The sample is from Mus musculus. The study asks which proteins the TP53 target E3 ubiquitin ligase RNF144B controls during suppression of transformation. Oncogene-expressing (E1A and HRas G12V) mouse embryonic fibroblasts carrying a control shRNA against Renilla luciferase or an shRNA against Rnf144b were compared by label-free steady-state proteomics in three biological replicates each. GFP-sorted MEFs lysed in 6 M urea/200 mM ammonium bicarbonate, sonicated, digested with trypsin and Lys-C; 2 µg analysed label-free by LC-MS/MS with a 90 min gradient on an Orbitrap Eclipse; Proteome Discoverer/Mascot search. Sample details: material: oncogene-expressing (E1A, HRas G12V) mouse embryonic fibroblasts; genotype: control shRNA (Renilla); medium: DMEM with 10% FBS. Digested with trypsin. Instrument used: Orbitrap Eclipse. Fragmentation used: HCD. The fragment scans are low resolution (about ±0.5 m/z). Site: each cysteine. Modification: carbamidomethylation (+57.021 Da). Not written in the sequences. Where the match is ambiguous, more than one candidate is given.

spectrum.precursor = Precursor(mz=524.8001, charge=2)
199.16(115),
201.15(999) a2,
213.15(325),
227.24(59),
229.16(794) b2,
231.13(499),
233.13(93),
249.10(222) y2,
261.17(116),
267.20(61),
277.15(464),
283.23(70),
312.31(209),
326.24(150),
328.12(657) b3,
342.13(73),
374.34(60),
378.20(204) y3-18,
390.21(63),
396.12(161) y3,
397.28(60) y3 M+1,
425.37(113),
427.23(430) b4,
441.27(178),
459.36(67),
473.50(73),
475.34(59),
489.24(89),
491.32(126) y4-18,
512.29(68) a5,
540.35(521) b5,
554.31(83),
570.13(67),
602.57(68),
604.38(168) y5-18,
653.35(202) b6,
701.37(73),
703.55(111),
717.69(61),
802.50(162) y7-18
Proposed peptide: DLVVLLFET, probability 99%
PTMs: none
Molecular formula: C50H81N9O15
Precursor mass error: +0.4 ppm
Backbone bonds with an ion: 6 of 8
Source protein: Heat shock protein HSP 90-beta (Hsp90ab1, P11499)
Position in protein: 653-661
Protein's organism: Mus musculus
Measured neutral mass: 1047.586 Da